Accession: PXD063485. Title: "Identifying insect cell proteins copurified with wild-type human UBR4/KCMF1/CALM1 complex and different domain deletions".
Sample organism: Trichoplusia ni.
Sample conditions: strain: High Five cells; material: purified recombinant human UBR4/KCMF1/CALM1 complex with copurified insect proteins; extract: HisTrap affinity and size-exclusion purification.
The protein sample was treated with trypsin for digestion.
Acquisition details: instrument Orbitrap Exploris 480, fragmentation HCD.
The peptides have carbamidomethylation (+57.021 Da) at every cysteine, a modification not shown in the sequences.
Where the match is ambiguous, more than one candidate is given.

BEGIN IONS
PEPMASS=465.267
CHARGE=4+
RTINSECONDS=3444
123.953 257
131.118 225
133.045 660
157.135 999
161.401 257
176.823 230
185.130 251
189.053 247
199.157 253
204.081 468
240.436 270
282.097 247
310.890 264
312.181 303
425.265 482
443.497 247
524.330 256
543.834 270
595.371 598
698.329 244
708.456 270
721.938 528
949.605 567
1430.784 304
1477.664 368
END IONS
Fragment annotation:
312.181,y2 +HR
425.265,y3 +L
524.330,y4 +V
595.371,y5 +A
708.456,y6 +L
949.605,y9 +GAL
543.834,y10++ +H
721.938,y14++
185.130,b2 +AL
157.135,a2
133.045,immonium C(cam)
Putative IDs:
- ALCASGVLHGALLAVLHR (99%)
Modifications: only the fixed ones; Molecular formula: C82H140N26O21S; Intensity explained: 57%; Bond coverage: 9 of 17; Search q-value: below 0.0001; Organism: Trichoplusia ni; Neutral mass: 1857.039 Da